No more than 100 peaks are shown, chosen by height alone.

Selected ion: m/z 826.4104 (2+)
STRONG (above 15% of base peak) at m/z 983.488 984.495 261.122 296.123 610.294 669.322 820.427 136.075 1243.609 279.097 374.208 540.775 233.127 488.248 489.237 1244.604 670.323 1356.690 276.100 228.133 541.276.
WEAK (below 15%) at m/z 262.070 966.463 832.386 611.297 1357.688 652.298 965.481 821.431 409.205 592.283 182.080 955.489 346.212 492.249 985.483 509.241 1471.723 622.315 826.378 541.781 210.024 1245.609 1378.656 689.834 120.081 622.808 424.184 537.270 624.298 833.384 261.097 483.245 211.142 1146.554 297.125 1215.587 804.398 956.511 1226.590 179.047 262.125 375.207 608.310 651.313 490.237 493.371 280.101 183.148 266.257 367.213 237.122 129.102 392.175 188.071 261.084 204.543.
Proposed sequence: VAHSNTPIYPYINY
Estimated confidence: 0.99
Formula: C78H110N18O22
Explained intensity: 84%
Bond coverage: 8 of 13
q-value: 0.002
Annotated peaks: imm Y (136.075), y1 (182.080), PI-CO internal (183.148), PI internal (211.142), IN internal (228.133), YP-CO internal (233.127), YP internal (261.122), YP internal iso1 (262.125), y2-NH3 (279.097), y2-NH3 iso1 (280.101), y2 (296.123), y2 iso1 (297.125), PIY internal (374.208), y3-NH3 (392.175), y3 (409.205), YPY internal (424.184), b9-H2O++ (483.245), PYIN internal (488.248), b9++ (492.249), b5 (509.241), IYPY internal (537.270), b10++ (540.775), b10++ iso1 (541.276), b10++ iso2 (541.781), b6-H2O (592.283), b6 (610.294), b6 iso1 (611.297), b11++ (622.315), y5-NH3 (652.298), y5 (669.322), y5 iso1 (670.323), b8 (820.427), b8 iso1 (821.431), y6 (832.386), y6 iso1 (833.384), b9-H2O (965.481), b9-NH3 (966.463), b9 (983.488), b9 iso1 (984.495), b11-NH3 (1226.590), b11 (1243.609), b11 iso1 (1244.604), b11 iso2 (1245.609), b12 (1356.690), b12 iso1 (1357.688)

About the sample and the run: Conditions of this sample: organism: Tityus metuendus; material: crude soluble venom; extract: multi-enzymatic limited digestion (trypsin, Glu-C, chymotrypsin); method: nanoLC-MS/MS, Q Exactive Plus, positive mode, DDA Top12. Which fragmentation method? HCD.